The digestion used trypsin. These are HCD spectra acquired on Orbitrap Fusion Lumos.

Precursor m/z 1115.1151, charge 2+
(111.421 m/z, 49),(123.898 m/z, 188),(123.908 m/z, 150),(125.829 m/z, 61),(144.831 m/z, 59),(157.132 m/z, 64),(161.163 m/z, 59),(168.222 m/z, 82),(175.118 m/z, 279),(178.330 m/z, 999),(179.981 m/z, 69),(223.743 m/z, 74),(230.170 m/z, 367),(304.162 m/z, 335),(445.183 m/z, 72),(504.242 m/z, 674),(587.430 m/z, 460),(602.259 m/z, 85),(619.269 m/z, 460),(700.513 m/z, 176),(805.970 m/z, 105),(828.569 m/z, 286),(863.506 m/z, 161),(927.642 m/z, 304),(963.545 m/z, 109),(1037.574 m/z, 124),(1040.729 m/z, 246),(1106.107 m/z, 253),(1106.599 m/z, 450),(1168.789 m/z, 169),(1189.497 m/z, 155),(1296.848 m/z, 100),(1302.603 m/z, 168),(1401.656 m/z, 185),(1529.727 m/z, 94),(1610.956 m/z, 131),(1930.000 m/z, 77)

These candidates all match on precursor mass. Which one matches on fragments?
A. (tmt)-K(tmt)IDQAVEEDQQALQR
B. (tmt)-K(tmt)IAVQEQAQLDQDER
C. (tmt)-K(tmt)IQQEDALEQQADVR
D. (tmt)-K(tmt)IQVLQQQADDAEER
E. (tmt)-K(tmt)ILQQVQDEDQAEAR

(tmt)-K(tmt)IQVLQQQADDAEER (D). Matched fragment ions of the b and y series: 4 for A, 6 for B, 6 for C, 19 for D and 6 for E.

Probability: 99%
Peak labels: 175.118 y(1), 230.170 intact tag, 304.162 y(2), 504.242 y(4), 587.430 b(1), 619.269 y(5), 700.513 b(2), 805.970 b(10)++, 828.569 b(3), 863.506 b(11)++, 927.642 b(4), 963.545 b(13)++, 1040.729 b(5), 1106.107 prec-H2O++, 1106.599 prec-NH3++, 1168.789 b(6), 1189.497 y(10), 1296.848 b(7), 1302.603 y(11), 1401.656 y(12), 1529.727 y(13), 1610.956 b(10)